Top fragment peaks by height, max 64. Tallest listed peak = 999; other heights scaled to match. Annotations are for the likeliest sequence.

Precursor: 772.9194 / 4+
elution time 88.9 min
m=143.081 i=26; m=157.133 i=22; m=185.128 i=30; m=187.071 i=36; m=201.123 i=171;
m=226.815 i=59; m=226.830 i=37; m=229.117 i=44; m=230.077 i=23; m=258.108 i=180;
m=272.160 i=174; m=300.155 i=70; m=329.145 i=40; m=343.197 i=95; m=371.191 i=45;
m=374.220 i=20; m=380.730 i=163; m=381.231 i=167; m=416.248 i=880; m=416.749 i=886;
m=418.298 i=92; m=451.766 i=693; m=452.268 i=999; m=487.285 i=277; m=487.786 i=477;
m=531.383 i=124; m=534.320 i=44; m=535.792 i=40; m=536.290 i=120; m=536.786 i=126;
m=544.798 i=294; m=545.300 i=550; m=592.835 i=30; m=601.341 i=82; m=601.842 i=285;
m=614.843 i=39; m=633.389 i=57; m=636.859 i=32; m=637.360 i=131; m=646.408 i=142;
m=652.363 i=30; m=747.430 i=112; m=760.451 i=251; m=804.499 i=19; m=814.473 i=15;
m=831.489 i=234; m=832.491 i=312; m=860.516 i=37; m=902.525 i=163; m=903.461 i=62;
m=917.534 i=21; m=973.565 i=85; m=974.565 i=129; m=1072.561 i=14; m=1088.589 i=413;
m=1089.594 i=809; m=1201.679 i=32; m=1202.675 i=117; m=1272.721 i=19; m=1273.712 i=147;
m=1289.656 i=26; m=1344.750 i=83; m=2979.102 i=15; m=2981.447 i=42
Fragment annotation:
- y8, 903.461
- y12, 1289.656
- b3 +[+304.2071]-GAT, 534.320
- b4 +V, 633.389
- b5 +N, 747.430
- b6 +L, 860.516
- b7 +G, 917.534
Best candidate: [+304.2071]-GATVNLGETVGIIAAQSIGEPGTQLTMR
Estimated confidence: very likely
Could also be: none
Mods: a TMTpro tag on the N-terminus
Molecular formula: C126[13C]7H227N35[15N]2O44S
Mass error: -2.4 ppm
Intensity explained: 3%
Protein match: DNA-directed RNA polymerase subunit beta' (rpoC, Q6MJ10)
Location: 892-919

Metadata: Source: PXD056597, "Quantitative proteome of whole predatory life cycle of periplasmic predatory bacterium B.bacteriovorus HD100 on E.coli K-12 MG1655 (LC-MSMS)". The sample was sourced from Bdellovibrio bacteriovorus HD100. Sample details: strain: HD100 and K-12 MG1655; material: cell pellet; genotype: wild type; medium: Ca/HEPES buffer. The protein sample was treated with trypsin for digestion. Acquisition instrument: Orbitrap Fusion Lumos.